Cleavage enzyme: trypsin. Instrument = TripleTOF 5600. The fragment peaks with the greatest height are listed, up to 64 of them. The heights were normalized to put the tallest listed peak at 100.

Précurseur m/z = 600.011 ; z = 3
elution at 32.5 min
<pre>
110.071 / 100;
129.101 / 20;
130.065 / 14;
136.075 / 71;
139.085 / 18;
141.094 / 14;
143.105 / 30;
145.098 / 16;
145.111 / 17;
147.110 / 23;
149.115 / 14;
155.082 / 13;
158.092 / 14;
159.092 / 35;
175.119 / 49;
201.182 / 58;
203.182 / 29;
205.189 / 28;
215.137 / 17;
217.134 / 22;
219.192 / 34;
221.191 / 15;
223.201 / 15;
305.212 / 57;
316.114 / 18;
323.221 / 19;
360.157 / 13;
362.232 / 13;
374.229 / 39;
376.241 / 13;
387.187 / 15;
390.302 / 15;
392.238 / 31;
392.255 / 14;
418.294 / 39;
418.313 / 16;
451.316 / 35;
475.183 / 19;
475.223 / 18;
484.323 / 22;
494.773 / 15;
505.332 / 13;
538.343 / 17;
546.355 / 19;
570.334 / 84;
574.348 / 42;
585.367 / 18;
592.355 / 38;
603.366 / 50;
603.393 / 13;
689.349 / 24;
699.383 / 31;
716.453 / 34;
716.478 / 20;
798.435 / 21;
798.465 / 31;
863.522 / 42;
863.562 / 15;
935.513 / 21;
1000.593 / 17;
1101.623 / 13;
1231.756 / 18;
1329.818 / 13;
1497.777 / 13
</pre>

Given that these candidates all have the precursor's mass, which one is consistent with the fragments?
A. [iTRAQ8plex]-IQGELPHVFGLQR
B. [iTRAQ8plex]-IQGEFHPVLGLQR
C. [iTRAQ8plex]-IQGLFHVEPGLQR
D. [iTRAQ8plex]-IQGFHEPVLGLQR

Option C. Counting the matched b and y ions gives 4 for A, 4 for B, 11 for C and 4 for D.

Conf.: 99%
Peak identities: 110.071 is imm H, 158.092 is y1-NH3+, 175.119 is y1+, 305.212 is cleaved tag, 390.302 is a1+, 418.294 is b1+, 546.355 is b2+, 570.334 is y5+, 585.367 is b3-H2O+, 603.366 is b3+, 699.383 is y6+, 716.453 is b4+, 798.435 is y7+, 863.522 is b5+, 935.513 is y8+, 1000.593 is b6+